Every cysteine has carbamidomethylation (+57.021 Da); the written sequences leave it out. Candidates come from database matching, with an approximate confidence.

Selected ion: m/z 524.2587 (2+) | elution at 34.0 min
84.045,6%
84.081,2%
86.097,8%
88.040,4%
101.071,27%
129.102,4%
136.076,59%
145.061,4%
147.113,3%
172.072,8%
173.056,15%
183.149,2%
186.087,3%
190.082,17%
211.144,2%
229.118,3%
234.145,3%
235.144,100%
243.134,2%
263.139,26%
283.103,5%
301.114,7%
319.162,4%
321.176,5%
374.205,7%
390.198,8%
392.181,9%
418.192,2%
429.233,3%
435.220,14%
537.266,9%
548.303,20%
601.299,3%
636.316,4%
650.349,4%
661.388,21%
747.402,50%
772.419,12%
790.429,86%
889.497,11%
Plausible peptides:
  DGQPLFAGDK (very strong, 99%)
Modifications: none | Matched intensity: 30% | Backbone bonds with an ion: 7 of 9 | Source protein: Glutamine synthetase (glnA, P77961) | Location: 280-289 | Taxon: Synechocystis sp. | Residues the ladder does not order: D1-G2, G8-D9
Fragment ions:
84.045,6% <imm Q-NH3>
84.081,2% <imm K-NH3>
86.097,8% <imm L/I>
88.040,4% <a1>
101.071,27% <imm Q>
129.102,4% <y1-H2O>
136.076,59% <unassigned>
145.061,4% <a2>
147.113,3% <y1>
172.072,8% <unassigned>
173.056,15% <b2>
183.149,2% <unassigned>
186.087,3% <unassigned>
190.082,17% <unassigned>
211.144,2% <unassigned>
229.118,3% <unassigned>
234.145,3% <unassigned>
235.144,100% <unassigned>
243.134,2% <unassigned>
263.139,26% <unassigned>
283.103,5% <b3-H2O>
301.114,7% <b3>
319.162,4% <y3>
321.176,5% <unassigned>
374.205,7% <y7²⁺>
390.198,8% <y4>
392.181,9% <unassigned>
418.192,2% <unassigned>
429.233,3% <y8-H2O²⁺>
435.220,14% <unassigned>
537.266,9% <y5>
548.303,20% <unassigned>
601.299,3% <PLFAGD internal>
636.316,4% <unassigned>
650.349,4% <y6>
661.388,21% <unassigned>
747.402,50% <y7>
772.419,12% <unassigned>
790.429,86% <unassigned>
889.497,11% <unassigned>

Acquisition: The sample comes from Synechocystis sp. PCC 6803 substr. GT-S. Sample conditions: treatment: BS3 chemical cross-linking. The digest was prepared with trypsin. Source instrument: Q Exactive HF.